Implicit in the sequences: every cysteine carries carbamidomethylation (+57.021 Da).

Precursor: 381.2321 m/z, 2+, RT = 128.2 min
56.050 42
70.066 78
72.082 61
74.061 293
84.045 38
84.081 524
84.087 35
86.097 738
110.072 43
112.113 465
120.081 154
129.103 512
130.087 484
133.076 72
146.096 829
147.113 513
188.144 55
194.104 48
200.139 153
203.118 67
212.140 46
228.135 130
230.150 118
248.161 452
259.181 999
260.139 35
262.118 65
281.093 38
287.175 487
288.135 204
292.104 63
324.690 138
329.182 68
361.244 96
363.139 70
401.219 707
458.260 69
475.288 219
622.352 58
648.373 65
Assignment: TKGNLTK (prob. 95%)
Modifications: none
Chemical formula: C32H60N10O11
Share of listed intensity explained: 60%
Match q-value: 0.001
Observed mass: 760.450 Da
Order taken from the database: T1-K2
Explained peaks:
m/z 147.113: y1
m/z 248.161: y2
m/z 361.244: y3
m/z 475.288: y4
m/z 230.150: b2
m/z 287.175: b3
m/z 401.219: b4
m/z 129.103: y1-H2O
m/z 130.087: y1-NH3
m/z 458.260: y4-NH3
m/z 212.140: b2-H2O
m/z 74.061: a1
m/z 200.139: int. NL-CO
m/z 228.135: int. NL
m/z 329.182: int. NLT
m/z 84.081: imm. K-NH3
m/z 86.097: imm. L/I

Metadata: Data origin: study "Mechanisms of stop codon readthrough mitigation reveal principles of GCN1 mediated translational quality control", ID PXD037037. Organisms in this study: Caenorhabditis elegans and Homo sapiens. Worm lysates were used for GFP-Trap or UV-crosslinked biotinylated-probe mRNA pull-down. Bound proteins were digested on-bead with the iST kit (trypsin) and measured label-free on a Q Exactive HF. Enzymatic digestion was performed using trypsin. For these measurements the instrument was Q Exactive HF and fragmentation was done by HCD.